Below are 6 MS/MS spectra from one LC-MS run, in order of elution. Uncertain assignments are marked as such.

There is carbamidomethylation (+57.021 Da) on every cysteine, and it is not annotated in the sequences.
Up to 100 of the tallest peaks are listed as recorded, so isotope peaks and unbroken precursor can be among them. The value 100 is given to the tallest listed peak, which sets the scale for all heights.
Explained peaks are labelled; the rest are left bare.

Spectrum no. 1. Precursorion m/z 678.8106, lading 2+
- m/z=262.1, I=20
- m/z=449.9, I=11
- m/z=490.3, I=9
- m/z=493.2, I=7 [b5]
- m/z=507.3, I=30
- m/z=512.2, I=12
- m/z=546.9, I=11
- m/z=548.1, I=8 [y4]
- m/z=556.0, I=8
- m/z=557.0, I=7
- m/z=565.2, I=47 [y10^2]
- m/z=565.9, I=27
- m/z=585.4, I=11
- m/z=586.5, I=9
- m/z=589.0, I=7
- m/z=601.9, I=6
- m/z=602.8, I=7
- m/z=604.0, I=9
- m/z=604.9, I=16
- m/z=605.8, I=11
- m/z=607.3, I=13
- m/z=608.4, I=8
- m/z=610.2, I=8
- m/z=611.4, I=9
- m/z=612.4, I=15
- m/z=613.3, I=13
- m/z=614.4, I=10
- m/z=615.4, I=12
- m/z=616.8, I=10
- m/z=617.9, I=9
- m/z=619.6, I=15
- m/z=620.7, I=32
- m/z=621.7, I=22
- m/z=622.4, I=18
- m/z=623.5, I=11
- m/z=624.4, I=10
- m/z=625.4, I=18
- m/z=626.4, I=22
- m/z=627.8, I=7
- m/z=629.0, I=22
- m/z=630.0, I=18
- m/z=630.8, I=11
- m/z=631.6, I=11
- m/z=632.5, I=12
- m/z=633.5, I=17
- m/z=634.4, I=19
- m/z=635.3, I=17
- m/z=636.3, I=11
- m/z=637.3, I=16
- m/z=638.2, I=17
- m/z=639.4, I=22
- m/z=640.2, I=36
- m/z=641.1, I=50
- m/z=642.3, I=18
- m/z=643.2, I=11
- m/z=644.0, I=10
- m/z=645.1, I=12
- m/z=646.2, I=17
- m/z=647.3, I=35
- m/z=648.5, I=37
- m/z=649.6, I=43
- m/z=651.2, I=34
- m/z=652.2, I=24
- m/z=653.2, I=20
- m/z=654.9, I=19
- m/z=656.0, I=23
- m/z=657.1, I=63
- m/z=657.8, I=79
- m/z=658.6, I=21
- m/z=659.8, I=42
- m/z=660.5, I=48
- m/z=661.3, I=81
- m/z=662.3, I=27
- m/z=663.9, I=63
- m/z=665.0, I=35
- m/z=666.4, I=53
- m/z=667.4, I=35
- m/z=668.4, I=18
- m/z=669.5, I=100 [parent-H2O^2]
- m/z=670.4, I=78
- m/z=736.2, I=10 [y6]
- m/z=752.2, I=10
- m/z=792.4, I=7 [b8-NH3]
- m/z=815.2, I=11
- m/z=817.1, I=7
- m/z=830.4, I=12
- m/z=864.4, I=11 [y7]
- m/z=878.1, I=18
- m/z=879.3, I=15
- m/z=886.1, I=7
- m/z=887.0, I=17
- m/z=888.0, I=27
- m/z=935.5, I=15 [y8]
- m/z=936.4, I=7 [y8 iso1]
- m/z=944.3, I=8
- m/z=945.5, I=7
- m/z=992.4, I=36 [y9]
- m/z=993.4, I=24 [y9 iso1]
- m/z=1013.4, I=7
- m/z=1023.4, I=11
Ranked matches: {"[+43.0058]-ALHGAQTSDEER": "uncertain"}

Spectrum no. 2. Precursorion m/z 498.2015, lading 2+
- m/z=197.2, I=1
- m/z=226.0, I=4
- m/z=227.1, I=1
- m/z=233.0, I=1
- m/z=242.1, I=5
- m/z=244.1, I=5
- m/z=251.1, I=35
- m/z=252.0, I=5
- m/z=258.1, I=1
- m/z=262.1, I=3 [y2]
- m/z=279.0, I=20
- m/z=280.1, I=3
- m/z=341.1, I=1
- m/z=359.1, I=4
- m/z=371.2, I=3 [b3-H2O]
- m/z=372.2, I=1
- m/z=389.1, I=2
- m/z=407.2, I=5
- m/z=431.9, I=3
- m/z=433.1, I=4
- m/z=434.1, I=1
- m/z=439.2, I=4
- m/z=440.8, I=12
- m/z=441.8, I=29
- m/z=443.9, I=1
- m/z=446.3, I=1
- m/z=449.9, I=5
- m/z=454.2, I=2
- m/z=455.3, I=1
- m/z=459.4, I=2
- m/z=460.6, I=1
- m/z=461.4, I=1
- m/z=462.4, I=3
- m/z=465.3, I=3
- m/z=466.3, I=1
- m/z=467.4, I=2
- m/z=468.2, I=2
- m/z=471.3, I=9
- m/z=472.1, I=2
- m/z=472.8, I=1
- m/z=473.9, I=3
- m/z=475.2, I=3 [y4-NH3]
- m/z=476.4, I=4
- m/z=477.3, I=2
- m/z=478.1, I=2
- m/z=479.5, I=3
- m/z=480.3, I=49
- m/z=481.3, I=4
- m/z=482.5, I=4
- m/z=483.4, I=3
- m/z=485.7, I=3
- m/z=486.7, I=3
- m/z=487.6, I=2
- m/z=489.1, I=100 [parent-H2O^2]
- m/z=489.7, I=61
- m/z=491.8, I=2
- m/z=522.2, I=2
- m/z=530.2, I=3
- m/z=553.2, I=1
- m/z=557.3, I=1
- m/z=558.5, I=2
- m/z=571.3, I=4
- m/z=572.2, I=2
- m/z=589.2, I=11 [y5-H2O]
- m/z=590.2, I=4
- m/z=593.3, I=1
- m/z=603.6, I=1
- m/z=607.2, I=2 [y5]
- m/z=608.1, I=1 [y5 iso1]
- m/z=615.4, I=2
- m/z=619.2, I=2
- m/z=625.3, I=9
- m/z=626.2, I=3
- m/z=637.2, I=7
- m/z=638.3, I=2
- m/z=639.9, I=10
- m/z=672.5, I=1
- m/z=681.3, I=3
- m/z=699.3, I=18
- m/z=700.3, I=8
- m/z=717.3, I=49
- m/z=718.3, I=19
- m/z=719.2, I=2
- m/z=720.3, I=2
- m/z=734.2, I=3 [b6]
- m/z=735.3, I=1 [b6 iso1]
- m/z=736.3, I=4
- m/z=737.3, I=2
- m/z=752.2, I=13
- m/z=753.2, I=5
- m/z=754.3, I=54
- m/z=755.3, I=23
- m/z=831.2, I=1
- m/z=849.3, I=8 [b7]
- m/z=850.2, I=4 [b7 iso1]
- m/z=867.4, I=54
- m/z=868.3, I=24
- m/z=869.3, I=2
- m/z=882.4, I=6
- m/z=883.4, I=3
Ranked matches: {"[+43.0058]-FPTDDDDK": "uncertain"}

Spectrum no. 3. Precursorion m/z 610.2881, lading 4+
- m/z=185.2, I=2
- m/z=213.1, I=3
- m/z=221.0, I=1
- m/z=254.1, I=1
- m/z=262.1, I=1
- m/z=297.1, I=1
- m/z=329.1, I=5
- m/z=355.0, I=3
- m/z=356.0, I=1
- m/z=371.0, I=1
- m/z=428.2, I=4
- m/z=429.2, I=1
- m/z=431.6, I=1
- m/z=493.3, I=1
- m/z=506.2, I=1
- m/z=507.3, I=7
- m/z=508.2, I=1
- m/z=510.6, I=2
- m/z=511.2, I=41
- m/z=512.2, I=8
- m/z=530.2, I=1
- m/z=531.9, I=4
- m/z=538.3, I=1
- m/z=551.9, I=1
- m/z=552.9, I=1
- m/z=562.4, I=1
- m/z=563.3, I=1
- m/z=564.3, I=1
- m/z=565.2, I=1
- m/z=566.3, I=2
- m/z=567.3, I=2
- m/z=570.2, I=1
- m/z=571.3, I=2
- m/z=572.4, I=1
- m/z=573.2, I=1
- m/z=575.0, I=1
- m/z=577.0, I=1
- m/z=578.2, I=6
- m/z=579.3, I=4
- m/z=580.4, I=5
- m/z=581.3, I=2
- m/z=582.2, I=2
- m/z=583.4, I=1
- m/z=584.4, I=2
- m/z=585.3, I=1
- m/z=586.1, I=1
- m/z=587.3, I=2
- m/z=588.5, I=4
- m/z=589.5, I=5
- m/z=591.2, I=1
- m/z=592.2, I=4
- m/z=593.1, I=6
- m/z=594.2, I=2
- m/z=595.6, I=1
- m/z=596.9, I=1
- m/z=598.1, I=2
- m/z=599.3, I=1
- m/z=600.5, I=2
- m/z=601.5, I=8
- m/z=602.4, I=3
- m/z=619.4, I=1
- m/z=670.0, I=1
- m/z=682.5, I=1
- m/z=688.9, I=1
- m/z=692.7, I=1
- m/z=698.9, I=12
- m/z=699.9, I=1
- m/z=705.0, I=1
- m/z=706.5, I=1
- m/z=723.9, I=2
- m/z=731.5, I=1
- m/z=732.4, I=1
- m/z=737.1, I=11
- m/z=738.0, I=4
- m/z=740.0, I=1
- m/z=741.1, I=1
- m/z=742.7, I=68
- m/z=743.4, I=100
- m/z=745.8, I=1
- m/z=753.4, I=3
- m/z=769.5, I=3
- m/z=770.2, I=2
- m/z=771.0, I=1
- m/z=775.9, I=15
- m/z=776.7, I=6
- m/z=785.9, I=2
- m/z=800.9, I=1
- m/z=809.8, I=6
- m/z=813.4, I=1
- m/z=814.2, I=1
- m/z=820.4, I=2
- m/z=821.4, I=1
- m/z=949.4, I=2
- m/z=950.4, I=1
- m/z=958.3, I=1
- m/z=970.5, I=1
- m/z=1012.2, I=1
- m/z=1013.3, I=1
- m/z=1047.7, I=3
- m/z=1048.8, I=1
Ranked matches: no peptide assigned

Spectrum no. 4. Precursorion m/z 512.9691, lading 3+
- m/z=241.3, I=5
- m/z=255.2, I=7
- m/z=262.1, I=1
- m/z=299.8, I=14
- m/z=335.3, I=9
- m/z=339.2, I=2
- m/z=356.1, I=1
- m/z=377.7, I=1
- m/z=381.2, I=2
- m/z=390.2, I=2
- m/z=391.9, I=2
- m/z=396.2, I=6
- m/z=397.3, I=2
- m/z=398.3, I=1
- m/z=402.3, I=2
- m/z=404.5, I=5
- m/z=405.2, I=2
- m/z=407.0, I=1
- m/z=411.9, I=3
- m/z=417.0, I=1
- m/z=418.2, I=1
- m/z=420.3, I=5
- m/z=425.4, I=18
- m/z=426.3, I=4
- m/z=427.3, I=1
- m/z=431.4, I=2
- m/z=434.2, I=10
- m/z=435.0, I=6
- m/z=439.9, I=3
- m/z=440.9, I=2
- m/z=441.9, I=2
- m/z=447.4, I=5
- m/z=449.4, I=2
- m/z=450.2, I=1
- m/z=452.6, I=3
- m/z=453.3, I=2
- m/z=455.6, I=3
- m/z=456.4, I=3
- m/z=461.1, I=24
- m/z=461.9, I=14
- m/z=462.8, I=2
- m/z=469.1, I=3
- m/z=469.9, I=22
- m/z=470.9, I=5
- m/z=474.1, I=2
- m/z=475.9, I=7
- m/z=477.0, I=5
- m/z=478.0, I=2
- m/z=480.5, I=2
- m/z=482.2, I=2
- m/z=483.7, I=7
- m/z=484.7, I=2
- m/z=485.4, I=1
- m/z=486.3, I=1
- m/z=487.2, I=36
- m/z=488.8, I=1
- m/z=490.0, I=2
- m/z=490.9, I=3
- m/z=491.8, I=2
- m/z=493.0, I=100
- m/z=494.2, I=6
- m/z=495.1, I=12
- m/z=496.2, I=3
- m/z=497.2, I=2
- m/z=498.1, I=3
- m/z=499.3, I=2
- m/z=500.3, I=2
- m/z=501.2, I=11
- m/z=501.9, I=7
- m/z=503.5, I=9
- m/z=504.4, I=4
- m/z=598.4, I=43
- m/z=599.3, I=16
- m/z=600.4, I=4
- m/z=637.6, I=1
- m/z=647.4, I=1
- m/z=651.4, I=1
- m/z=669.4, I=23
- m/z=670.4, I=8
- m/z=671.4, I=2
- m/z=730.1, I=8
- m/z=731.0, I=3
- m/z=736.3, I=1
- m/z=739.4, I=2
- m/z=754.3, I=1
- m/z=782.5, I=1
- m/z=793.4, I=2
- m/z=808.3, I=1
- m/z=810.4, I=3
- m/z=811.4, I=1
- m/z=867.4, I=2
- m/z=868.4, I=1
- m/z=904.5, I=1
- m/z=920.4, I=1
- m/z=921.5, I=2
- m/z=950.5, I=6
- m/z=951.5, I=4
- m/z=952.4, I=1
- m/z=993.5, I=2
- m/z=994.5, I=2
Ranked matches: no reliable match

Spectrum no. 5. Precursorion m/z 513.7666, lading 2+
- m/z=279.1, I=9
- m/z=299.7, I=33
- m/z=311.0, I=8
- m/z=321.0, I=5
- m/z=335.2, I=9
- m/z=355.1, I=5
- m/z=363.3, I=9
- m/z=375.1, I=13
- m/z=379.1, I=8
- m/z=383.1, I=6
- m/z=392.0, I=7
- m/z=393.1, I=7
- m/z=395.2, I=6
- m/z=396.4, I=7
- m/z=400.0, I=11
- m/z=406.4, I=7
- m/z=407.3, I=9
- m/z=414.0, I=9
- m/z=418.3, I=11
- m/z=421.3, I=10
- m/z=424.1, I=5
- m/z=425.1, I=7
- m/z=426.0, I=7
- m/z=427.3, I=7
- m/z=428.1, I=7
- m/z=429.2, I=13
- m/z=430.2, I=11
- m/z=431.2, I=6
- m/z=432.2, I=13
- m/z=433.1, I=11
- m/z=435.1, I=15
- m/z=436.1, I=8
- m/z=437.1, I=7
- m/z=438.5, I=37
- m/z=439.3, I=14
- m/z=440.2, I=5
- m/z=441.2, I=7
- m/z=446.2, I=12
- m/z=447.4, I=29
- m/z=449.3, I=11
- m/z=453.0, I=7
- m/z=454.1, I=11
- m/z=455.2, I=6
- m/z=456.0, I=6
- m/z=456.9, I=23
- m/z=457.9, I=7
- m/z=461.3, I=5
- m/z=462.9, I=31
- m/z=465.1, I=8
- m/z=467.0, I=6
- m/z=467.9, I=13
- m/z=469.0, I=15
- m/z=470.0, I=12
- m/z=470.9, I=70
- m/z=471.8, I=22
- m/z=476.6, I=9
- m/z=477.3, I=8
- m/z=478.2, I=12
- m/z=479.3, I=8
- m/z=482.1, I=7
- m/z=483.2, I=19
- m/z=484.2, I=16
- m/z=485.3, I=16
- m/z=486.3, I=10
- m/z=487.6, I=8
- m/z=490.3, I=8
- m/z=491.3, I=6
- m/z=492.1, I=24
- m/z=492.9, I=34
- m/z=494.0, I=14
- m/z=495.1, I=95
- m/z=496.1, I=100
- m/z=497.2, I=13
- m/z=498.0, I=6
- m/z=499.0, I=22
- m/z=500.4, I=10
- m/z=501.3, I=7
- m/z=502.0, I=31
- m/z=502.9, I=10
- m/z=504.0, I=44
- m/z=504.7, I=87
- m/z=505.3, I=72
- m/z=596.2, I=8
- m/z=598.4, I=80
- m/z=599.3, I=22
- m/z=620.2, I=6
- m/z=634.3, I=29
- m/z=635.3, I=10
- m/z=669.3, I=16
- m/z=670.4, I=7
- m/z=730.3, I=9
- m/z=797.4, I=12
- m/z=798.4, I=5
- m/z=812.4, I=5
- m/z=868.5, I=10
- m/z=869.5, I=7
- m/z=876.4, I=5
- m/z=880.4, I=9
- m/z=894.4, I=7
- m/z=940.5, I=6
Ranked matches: no reliable match

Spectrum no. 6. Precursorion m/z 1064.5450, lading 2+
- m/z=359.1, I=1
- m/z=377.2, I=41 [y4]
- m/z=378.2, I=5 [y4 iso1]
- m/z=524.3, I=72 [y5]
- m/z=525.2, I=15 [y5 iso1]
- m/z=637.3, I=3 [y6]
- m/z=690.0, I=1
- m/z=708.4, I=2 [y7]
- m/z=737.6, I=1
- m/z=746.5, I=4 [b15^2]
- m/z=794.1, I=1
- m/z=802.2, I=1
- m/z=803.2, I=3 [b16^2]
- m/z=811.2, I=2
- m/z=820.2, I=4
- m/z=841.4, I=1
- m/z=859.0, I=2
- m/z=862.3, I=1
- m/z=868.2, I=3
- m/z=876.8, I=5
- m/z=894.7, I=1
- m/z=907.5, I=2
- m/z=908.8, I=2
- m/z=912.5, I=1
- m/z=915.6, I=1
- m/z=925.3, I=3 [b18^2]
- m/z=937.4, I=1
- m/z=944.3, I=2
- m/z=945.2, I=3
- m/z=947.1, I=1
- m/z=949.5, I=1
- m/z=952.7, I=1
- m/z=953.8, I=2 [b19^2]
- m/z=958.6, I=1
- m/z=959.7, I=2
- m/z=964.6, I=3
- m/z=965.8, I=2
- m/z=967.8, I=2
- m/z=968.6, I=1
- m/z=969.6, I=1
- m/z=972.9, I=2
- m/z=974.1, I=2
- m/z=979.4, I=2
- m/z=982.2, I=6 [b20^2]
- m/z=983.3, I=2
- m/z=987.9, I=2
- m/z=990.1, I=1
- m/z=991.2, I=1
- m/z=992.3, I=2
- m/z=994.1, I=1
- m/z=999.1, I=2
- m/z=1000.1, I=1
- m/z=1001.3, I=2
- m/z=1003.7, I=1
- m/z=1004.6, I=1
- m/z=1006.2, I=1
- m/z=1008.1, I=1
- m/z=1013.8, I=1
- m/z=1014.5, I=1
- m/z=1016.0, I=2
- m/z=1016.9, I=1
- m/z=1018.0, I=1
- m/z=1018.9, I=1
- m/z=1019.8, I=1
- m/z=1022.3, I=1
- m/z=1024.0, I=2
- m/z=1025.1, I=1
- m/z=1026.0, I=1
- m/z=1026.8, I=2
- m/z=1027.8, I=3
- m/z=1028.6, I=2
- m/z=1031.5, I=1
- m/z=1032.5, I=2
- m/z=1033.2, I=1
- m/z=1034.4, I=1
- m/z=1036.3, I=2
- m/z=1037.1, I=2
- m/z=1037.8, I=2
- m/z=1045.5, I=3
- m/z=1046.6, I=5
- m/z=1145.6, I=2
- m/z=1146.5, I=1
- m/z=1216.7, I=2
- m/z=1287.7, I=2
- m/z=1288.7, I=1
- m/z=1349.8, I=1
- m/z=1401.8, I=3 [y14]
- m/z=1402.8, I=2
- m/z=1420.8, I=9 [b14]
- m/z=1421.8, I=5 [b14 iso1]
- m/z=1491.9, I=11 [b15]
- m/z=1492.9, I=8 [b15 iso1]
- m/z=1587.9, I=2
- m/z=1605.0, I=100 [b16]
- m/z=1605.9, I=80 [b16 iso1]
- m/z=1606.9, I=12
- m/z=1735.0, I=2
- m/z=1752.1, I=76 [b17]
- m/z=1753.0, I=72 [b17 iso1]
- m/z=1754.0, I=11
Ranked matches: {"ITSLAQLNAANHDAAIFPGGF": "secure"}
Monoisotopic mass: 2127.0749 Da
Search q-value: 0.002
Termini: one end was not made by the enzyme

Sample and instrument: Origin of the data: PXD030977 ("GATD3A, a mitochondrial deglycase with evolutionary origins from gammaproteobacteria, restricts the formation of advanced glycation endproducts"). Sample: Mus musculus. The study characterises GATD3A, an evolutionarily conserved mitochondrial matrix deglycase, and its interaction partners. This dataset holds anti-FLAG co-immunoprecipitations of endogenously FLAG-tagged GATD3A from mouse heart left ventricular mitochondria, in three replicate experiments without a control group. Sample conditions: strain: C57BL/6J; material: heart left ventricle mitochondria; genotype: Gatd3a FLAG knock-in (homozygous); extract: anti-FLAG co-immunoprecipitation of GATD3A. The digestion used trypsin. Instrument used: Orbitrap Fusion Lumos. Fragmentation used: CID. Fragment masses are of low resolution, good to about 0.5 m/z.